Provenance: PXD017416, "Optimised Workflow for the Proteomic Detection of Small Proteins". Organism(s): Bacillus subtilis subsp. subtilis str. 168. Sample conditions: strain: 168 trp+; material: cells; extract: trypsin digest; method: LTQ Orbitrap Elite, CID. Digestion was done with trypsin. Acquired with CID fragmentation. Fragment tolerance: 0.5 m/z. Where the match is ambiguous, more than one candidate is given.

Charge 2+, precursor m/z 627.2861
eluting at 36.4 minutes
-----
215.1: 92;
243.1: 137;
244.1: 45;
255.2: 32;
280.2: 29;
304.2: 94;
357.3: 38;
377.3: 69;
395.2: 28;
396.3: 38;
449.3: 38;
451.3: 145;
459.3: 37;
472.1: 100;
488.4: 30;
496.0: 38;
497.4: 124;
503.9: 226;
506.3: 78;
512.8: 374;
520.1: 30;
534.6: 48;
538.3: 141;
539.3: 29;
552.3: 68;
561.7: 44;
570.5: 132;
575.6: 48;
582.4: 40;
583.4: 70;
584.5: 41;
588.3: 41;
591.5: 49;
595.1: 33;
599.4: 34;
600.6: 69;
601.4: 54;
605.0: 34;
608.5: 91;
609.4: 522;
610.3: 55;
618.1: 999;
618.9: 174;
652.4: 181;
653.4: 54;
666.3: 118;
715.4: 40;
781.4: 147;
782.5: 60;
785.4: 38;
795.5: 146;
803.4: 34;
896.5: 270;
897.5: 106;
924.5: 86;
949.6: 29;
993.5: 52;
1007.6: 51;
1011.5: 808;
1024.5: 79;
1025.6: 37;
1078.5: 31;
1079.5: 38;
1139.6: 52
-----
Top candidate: LESEENTFER [almost certain, 99%]
Calculated monoisotopic mass: 1252.5572 Da | Explained intensity: 44% | Cleavages seen: 8 of 9 | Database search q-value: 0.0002 | Protein match: scyllo-inositol 2-dehydrogenase (NADP(+)) IolU (iolU, O05265) | Position in protein: 295-304 | Observed mass: 1252.558 Da
Annotation: {"a2": 215.1, "b2": 243.1, "y2": 304.2, "y3": 451.3, "b4": 459.3, "y8-H2O(2+)": 497.4, "y8(2+)": 506.3, "y4": 552.3, "b5": 588.3, "precursor-H2O(2+)": 618.1, "y5": 666.3, "b7-H2O": 785.4, "y6": 795.5, "b7": 803.4, "y7": 924.5, "y8-H2O": 993.5, "y8": 1011.5, "b9": 1079.5}